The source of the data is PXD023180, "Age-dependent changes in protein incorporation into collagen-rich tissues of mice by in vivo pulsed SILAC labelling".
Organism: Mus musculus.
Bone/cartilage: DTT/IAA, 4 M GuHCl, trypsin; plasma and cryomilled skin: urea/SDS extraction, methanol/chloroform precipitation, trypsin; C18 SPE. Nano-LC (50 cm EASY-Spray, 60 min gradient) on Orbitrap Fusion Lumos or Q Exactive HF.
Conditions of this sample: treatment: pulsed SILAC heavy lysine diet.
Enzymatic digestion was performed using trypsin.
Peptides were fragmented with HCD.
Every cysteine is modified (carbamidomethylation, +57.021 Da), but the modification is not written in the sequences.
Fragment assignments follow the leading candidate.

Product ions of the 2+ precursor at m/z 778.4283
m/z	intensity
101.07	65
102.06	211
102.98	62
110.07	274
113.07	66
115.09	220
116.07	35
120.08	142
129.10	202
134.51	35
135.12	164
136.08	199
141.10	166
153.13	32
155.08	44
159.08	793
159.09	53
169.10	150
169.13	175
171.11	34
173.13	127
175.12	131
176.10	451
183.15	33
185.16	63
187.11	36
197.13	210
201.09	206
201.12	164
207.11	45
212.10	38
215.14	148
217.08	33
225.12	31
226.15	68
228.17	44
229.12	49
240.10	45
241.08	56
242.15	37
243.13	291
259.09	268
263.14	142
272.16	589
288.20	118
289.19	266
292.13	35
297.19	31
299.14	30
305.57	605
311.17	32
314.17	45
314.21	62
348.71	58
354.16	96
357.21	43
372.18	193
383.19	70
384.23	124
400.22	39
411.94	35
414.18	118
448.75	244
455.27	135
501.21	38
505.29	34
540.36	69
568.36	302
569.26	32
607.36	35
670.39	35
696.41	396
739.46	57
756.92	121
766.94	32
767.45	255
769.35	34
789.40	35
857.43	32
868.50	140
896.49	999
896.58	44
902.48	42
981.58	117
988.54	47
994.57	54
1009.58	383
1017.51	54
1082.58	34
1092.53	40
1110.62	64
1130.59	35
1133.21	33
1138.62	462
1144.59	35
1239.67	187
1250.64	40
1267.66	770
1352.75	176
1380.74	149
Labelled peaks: y1 at 176.10, y2 at 289.19, y6 at 789.40, b4 at 455.27, b5 at 568.36, b6 at 696.41, b6++ at 348.71, b7 at 767.45, b7++ at 384.23, b8 at 896.49, b8++ at 448.75, b9 at 1009.58, b9++ at 505.29, b10 at 1138.62, b11 at 1267.66, b12 at 1380.74, y1-NH3 at 159.08, y2-NH3 at 272.16, y3-H2O at 400.22, b11-NH3 at 1250.64, a5 at 540.36, a7 at 739.46, a8 at 868.50, a9 at 981.58, a10 at 1110.62, a11 at 1239.67, a12 at 1352.75, internal AE at 201.09, internal EI-CO at 215.14, internal EI-H2O at 225.12, internal EE-H2O at 241.08, internal LQ at 242.15, internal EI at 243.13, internal EE at 259.09, internal AEI at 314.17, internal EIE-H2O at 354.16, internal EIE at 372.18, Imm-Q at 101.07, Imm-E at 102.06
Peptide: RANLLQAEIEELR(+0.98)
Confidence: good
Formula: C66H114N20O23
Monoisotopic mass: 1554.8366 Da
Precursor error: +3.5 ppm
Share of listed intensity explained: 63%
Bond coverage: 9 of 12
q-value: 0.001
Order not fixed by the main ion series: R1-L4